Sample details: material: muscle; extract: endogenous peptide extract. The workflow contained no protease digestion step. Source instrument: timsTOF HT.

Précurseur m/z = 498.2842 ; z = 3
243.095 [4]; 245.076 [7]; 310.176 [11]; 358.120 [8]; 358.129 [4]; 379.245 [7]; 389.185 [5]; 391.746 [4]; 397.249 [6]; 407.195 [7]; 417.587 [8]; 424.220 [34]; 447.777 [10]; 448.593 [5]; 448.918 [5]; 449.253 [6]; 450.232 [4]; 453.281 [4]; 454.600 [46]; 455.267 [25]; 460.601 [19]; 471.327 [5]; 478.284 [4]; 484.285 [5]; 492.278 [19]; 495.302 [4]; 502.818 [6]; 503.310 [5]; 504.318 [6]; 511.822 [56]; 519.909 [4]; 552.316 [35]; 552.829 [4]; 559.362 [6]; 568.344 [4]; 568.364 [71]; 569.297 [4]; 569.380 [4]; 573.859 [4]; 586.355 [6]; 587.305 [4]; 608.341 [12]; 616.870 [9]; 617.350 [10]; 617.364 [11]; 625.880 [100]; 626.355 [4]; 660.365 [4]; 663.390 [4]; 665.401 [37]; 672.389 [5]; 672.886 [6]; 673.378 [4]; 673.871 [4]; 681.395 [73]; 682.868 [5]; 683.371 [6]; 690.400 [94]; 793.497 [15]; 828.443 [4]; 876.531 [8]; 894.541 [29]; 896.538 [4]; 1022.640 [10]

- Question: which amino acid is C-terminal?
  Lysine [K].

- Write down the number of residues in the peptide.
  Its length is 12 residues.

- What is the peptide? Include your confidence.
  (ac)-AEDIKTKIKNYK - 0.99

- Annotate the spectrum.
  243.095 b(2), 245.076 internal ED, 310.176 y(2), 358.120 b(3), 379.245 y(9)^3, 397.249 y(6)^2, 407.195 y(3)-NH3, 417.587 y(10)^3, 424.220 y(3), 447.777 y(7)^2, 460.601 y(11)^3, 471.327 internal IKTK, 492.278 precursor-H2O^3, 502.818 y(8)-H2O^2, 503.310 y(8)-NH3^2, 511.822 y(8)^2, 552.316 y(4), 559.362 y(9)-H2O^2, 568.364 y(9)^2, 616.870 y(10)-H2O^2, 617.364 y(10)-NH3^2, 625.880 y(10)^2, 665.401 y(5), 673.871 b(11)^2, 681.395 y(11)-H2O^2, 690.400 y(11)^2, 793.497 y(6), 828.443 b(7), 876.531 y(7)-H2O, 894.541 y(7), 1022.640 y(8)